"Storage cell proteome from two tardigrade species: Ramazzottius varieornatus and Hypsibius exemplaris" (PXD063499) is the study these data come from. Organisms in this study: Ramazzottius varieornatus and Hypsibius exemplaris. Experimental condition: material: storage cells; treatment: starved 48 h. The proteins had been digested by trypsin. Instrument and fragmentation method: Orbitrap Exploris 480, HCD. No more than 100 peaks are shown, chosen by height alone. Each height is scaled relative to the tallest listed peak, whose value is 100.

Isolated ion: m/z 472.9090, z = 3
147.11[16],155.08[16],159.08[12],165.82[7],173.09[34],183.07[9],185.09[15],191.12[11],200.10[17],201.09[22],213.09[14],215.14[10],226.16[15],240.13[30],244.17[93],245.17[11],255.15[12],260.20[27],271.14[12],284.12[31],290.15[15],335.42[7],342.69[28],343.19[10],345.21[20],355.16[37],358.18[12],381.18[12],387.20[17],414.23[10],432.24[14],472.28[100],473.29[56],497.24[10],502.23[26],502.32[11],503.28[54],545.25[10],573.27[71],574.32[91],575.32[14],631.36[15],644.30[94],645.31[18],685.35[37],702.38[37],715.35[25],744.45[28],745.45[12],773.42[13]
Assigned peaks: 147.11: y1 +K, 244.17: y2 +P, 345.21: y3 +T, 432.24: y4 +S, 503.28: y5 +A, 574.32: y6 +A, 702.38: y7 +Q, 773.42: y8 +A, 213.09: b2 +DP, 284.12: b3 +A, 355.16: b4 +A, 502.23: b5 +F, 573.27: b6 +A, 644.30: b7 +A, 715.35: b8 +A, 226.16: y2-H2O, 414.23: y4-H2O, 685.35: y7-NH3, 342.69: y7-H2O^2+, 185.09: a2, 159.08: internal AS, 200.10: internal AQ, 240.13: internal PAA, 271.14: internal AAQ, 290.15: internal AAF, 387.20: internal PAAF, 245.17: y2 isotope, 343.19: y7-H2O^2+ isotope, 645.31: b7 isotope
Putative IDs:
  DPAAFAAAQAASTPK | 0.99
PTMs: none | Elemental formula: C62H97N17O21 | Mass error: +0.5 ppm | Explained intensity: 67% | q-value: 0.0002 | Protein match: 60S acidic ribosomal protein P0 (RvY_18550-1, A0A1D1W672) | Precursor neutral mass: 1415.705 Da | Residues the ladder does not order: D1-P2